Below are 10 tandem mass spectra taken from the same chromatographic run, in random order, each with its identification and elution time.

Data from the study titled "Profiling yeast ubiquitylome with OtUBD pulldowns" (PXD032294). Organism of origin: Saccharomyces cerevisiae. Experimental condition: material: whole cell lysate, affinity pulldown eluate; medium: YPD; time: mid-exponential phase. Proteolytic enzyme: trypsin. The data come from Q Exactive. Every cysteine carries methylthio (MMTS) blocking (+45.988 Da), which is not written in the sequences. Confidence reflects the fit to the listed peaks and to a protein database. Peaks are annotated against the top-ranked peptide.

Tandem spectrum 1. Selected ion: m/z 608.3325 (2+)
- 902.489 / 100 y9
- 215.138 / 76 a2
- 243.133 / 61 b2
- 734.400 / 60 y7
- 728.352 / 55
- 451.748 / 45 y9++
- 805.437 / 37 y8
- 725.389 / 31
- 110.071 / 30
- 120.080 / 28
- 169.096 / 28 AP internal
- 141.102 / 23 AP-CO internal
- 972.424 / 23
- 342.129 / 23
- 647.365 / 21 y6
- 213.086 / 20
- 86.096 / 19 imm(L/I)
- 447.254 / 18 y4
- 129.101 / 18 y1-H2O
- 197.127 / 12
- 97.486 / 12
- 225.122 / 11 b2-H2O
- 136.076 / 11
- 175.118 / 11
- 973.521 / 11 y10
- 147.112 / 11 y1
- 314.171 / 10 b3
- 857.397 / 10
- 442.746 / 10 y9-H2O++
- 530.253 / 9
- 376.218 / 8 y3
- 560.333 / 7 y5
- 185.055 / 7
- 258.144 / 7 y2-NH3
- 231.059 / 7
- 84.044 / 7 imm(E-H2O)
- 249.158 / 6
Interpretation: ELAPASSLATQK - firm, 99%
RT (min): 58.1

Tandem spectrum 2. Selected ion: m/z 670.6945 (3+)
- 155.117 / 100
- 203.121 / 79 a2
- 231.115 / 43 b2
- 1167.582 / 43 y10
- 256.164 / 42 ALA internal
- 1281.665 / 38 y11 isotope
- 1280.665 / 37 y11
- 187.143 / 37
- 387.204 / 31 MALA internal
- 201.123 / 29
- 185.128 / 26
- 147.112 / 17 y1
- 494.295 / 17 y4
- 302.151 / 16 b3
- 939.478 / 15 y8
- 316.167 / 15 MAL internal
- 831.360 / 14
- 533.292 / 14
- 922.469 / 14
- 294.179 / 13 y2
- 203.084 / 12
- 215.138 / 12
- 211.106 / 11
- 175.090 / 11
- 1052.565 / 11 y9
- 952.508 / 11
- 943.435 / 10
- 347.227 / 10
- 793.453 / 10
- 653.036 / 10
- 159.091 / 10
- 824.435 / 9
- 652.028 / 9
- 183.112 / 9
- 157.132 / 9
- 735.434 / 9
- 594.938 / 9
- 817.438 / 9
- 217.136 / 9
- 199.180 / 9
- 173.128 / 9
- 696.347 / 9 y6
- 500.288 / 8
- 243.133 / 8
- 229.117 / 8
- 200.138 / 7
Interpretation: VMALAMILDLDKSDSLFK - firm, 99%
RT (min): 163.8

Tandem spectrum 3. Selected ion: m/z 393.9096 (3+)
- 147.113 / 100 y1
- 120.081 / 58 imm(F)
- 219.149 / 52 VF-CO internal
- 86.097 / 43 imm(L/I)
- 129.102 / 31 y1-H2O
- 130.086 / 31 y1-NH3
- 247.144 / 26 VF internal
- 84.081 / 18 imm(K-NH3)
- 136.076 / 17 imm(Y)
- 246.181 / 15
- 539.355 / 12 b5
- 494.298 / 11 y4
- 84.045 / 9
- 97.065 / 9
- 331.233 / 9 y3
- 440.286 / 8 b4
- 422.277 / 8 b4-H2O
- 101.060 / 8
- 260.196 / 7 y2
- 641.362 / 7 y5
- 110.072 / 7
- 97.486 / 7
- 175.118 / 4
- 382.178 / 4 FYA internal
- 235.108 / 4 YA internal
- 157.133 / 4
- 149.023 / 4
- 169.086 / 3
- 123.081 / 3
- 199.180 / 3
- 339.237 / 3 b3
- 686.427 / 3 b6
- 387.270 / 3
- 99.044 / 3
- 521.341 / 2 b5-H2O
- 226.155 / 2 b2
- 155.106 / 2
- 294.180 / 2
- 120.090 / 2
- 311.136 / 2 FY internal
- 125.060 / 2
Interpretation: KPLTVFYAIK - firm, 99%
RT (min): 100.3

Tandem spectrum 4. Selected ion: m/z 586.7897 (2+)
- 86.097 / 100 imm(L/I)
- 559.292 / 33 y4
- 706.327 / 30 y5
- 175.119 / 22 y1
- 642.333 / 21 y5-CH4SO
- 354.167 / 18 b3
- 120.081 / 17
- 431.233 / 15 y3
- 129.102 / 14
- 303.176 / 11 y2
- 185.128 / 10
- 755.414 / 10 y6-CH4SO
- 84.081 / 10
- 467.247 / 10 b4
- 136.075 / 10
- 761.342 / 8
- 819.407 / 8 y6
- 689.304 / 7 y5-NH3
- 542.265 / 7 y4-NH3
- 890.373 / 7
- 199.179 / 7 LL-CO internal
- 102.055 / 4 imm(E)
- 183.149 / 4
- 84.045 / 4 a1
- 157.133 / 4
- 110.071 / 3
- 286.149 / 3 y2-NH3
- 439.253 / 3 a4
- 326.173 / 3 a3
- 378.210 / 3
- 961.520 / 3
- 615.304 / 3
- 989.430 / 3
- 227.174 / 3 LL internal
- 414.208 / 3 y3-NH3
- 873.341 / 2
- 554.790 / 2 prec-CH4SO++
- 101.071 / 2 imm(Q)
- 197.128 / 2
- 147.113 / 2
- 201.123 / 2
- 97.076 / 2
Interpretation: [Gln->pyro-Glu]-QELLM[Oxidation]QQQR - firm, 99%
RT (min): 68.0

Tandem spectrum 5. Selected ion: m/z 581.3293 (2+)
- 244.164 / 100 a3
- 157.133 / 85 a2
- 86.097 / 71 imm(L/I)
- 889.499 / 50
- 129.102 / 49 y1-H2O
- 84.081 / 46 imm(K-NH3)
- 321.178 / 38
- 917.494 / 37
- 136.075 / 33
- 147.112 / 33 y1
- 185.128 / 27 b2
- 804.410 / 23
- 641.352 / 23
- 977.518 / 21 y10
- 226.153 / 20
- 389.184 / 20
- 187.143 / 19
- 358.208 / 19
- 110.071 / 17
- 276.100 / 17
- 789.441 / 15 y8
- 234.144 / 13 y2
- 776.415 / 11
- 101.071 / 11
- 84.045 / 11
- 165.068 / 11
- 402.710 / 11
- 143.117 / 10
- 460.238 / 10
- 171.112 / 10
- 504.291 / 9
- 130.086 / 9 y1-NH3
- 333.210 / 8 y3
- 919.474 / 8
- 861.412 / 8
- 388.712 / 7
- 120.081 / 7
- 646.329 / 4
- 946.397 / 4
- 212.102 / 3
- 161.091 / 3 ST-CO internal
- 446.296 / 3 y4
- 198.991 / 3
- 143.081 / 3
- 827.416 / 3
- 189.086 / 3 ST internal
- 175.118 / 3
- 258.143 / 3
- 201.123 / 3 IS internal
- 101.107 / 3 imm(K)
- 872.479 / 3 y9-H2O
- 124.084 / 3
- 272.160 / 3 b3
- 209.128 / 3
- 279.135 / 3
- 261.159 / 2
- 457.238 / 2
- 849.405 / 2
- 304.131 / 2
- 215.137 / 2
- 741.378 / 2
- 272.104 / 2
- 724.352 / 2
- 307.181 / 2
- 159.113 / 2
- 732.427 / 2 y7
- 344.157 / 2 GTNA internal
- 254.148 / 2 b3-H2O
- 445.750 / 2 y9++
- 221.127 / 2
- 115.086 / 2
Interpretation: AISTGTNAIVSK - firm, 99%
RT (min): 52.5

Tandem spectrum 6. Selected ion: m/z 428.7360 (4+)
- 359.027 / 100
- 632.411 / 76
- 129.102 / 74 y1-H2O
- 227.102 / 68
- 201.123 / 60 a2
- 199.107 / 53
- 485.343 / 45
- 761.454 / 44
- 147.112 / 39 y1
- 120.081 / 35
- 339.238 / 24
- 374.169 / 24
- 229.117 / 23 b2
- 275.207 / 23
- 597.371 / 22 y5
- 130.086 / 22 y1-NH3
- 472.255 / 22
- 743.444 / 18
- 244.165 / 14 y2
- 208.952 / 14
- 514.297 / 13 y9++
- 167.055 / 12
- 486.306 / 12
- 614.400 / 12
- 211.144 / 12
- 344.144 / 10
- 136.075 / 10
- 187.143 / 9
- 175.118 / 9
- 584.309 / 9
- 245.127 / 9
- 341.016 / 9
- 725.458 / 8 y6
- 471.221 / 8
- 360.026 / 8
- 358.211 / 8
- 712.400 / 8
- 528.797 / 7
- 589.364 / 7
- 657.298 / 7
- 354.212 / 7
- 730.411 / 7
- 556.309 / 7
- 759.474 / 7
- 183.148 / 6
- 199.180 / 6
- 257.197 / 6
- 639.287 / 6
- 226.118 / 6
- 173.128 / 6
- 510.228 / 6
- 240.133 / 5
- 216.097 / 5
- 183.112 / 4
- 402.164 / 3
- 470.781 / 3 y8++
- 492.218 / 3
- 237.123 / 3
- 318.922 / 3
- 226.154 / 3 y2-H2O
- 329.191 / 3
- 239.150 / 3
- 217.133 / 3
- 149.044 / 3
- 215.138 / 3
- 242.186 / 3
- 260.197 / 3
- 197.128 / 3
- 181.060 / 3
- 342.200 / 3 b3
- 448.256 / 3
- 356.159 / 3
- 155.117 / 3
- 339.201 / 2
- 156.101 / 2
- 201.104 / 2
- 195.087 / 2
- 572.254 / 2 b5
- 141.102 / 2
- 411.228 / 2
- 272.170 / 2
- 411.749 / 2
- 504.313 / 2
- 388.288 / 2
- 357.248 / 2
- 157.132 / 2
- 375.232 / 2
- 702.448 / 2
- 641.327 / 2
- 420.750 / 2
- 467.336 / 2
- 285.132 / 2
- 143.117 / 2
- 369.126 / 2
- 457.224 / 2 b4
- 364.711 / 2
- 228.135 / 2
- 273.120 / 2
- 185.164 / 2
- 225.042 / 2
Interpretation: DILDDLSSQKPQKPK - firm, 99%
RT (min): 85.5

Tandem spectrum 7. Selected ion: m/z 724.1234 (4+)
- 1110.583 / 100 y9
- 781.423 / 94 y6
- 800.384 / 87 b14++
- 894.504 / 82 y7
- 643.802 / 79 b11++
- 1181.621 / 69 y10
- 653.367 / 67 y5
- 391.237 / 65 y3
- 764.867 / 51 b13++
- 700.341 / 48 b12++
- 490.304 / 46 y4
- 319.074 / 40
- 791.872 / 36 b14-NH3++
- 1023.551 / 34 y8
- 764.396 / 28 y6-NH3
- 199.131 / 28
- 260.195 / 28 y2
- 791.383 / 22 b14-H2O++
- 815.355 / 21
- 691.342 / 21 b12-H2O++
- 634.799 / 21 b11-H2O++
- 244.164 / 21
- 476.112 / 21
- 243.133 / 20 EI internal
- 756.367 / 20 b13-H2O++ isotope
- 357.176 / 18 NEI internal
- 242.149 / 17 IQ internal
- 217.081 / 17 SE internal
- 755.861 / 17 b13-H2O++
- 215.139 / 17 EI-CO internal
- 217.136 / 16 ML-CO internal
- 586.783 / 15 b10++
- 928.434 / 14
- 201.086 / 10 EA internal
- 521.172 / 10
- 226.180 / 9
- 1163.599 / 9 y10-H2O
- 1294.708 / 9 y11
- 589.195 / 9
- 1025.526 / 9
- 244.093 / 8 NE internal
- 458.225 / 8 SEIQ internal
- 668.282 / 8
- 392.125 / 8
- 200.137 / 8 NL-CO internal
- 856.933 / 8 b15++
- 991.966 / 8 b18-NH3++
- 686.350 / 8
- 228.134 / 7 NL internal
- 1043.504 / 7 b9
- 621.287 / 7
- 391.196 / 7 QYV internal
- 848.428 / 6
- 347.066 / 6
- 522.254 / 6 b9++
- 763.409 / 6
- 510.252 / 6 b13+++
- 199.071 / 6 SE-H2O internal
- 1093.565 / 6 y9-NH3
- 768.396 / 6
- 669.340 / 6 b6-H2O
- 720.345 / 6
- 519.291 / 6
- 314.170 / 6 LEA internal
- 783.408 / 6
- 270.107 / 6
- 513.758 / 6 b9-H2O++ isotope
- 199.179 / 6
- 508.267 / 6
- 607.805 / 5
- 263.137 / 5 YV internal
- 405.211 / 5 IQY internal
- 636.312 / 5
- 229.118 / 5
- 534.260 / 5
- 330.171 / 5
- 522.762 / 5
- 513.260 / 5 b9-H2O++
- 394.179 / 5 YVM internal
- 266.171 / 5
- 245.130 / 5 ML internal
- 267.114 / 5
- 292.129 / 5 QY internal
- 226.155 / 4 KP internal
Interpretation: EGKKPM[Oxidation]NEIENLEALASEIQYVMLK - firm, 99%
RT (min): 167.8

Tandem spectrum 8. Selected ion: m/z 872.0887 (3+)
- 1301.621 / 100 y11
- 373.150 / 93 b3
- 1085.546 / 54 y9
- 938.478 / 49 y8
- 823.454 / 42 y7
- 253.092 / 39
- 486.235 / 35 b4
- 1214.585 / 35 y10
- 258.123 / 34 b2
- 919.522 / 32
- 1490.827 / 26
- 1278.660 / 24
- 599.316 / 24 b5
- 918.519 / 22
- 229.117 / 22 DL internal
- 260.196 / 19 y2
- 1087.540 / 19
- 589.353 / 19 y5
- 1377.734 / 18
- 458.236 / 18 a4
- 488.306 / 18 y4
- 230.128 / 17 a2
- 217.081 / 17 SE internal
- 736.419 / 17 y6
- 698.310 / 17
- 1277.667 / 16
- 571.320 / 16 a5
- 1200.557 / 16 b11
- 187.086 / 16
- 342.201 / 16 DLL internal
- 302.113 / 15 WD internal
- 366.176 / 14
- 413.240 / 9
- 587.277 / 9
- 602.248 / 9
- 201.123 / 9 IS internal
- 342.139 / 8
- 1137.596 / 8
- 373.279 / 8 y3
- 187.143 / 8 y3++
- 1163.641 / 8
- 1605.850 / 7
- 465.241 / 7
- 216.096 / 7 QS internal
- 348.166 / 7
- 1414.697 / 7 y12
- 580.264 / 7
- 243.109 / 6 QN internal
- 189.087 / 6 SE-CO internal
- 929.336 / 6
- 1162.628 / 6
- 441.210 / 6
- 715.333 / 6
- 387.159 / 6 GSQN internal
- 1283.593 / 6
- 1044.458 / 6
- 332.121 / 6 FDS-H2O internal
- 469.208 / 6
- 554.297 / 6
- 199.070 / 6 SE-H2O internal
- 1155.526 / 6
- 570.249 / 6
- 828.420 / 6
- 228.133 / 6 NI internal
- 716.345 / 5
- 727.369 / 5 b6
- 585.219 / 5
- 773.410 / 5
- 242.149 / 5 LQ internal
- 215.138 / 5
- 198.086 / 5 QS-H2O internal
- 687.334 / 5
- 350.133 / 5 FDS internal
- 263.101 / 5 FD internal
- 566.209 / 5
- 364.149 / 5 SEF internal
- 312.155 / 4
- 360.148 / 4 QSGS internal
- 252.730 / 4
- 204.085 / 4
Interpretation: AWDLLQSGSQNISEFDSFTDILK - good, 90%
RT (min): 164.6

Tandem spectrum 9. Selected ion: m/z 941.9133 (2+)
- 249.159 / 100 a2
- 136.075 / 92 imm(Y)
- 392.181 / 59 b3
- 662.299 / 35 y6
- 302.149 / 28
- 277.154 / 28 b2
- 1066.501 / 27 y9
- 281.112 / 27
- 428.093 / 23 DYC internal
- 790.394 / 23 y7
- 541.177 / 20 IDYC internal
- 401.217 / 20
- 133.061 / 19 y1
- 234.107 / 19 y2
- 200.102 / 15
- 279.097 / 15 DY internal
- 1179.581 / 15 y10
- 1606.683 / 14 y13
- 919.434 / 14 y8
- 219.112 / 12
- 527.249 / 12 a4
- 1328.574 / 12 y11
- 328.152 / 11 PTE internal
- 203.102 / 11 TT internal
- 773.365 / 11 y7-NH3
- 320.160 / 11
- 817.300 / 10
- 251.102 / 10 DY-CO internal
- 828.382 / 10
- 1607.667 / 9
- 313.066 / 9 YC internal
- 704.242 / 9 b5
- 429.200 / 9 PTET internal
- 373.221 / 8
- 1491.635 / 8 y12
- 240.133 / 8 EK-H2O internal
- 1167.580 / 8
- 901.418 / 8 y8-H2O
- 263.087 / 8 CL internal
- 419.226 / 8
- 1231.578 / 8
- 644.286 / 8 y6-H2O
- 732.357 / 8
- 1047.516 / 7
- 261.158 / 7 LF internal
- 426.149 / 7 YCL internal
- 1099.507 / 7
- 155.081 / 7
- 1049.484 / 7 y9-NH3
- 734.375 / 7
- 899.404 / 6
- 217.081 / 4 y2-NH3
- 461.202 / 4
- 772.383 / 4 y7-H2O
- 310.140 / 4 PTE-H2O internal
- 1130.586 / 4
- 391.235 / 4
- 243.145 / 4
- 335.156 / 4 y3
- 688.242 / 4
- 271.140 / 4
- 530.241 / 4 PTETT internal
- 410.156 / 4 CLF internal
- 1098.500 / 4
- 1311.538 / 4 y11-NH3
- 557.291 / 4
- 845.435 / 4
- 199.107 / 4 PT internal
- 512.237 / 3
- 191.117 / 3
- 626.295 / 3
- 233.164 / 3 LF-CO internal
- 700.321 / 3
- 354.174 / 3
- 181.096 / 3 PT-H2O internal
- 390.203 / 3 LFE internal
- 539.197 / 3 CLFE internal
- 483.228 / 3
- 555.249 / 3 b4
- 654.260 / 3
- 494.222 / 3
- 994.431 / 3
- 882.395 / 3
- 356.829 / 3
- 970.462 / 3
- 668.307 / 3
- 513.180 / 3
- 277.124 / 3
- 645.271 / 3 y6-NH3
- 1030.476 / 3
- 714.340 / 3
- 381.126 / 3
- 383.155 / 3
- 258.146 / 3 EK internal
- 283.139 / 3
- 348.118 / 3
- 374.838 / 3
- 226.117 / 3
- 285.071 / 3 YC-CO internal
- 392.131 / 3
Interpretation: YIDYCLFEKPTETTN - firm, 99%
RT (min): 137.0

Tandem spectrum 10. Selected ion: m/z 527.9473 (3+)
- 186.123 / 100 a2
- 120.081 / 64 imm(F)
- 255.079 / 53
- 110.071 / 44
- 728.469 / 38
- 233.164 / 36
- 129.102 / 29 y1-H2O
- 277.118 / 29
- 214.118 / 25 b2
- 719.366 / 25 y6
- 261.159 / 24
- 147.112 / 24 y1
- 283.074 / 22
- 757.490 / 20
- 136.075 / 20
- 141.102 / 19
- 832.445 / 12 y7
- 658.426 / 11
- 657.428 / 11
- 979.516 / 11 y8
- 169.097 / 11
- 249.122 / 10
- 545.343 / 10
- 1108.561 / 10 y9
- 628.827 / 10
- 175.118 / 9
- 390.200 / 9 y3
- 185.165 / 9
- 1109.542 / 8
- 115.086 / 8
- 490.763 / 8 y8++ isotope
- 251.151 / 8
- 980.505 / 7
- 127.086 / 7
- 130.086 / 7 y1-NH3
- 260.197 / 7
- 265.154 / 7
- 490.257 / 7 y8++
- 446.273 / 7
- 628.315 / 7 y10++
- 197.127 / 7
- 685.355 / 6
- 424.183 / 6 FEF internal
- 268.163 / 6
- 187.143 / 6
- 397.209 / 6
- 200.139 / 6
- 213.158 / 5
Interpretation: NVIFEFLSNKNEK - firm, 99%
RT (min): 128.1